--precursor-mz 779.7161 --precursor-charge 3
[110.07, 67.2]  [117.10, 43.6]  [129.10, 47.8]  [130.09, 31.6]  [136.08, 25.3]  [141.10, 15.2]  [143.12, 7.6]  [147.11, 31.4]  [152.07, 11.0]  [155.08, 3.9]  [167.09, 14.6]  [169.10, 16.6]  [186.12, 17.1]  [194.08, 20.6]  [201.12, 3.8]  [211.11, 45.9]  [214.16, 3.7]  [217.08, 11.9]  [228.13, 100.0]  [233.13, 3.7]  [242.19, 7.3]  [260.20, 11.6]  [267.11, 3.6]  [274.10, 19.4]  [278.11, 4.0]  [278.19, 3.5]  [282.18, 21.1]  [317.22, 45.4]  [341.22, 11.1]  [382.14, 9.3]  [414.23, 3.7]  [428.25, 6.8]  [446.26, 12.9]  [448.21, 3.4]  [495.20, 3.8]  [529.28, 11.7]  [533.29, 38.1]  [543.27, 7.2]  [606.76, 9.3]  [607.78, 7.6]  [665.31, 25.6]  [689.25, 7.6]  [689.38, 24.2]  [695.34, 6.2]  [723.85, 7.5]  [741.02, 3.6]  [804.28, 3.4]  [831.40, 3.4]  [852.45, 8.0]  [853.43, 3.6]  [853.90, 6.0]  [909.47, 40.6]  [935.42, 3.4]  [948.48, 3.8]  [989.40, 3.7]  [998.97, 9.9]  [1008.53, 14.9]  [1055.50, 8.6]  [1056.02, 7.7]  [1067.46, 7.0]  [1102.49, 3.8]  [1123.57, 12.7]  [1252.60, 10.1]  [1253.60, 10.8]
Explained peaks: 147.11 -> y1 +K; 260.20 -> y2 +L; 317.22 -> y3 +G; 446.26 -> y4 +E; 533.29 -> y5 +S; 689.38 -> y7 +GV; 852.45 -> y8 +Y; 909.47 -> y9 +G; 1008.53 -> y10 +V; 1123.57 -> y11 +D; 1252.60 -> y12 +E; 695.34 -> y13(2+) +H; 998.97 -> y18(2+); 1055.50 -> y19(2+) +L; 228.13 -> b2 +VQ; 341.22 -> b3 +L; 948.48 -> b8; 543.27 -> b9(2+) +H; 665.31 -> b11(2+) +ED; 129.10 -> y1-18; 130.09 -> y1-17; 242.19 -> y2-18; 428.25 -> y4-18; 211.11 -> b2-17; 217.08 -> internal SE; 267.11 -> internal HE; 274.10 -> internal SEG; 278.11 -> internal GYG; 382.14 -> internal HED; 414.23 -> internal LK[Carbamidomethyl]D; 110.07 -> Imm-H; 136.08 -> Imm-Y; 1253.60 -> y12 M+1
Interpretation: VQLK[Carbamidomethyl]DGSYHEDVGYGVSEGLK 35% or VQLKD[Carbamidomethyl]GSYHEDVGYGVSEGLK 25% or VQLKDGSYH[Carbamidomethyl]EDVGYGVSEGLK 15% or other 25%
Localization is not certain.

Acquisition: Biological source: Homo sapiens. Protease for the digest: trypsin. Instrument used: Q Exactive. Fragmentation used: HCD.